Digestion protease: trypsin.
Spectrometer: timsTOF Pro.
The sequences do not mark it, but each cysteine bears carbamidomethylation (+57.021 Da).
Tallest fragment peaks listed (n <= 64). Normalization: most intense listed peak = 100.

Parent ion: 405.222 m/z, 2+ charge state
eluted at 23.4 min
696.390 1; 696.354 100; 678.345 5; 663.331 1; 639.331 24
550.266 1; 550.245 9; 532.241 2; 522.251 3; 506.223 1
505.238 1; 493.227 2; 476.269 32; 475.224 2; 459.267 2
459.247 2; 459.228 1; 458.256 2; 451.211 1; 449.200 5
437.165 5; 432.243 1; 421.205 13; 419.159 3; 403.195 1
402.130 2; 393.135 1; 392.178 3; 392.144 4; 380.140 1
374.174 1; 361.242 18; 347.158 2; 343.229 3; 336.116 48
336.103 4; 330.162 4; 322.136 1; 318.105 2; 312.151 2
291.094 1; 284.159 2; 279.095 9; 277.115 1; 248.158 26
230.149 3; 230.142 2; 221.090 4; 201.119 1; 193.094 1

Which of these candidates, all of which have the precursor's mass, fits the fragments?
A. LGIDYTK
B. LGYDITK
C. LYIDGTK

Answer: B (LGYDITK). A count of matched b and y ions gives 4 for A, 7 for B and 3 for C.

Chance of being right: 0.99
Annotation:
193.094	int(GY-CO)
221.090	int(GY)
230.149	y2-H2O
248.158	y2
279.095	int(YD)
312.151	int(DIT-H2O)
330.162	int(DIT)
336.116	int(GYD)
343.229	y3-H2O
361.242	y3
392.178	int(YDI)
421.205	a4
449.200	b4
458.256	y4-H2O
459.247	y4-NH3
476.269	y4
493.227	int(YDIT)
639.331	y5
663.331	b6
678.345	y6-H2O
696.354	y6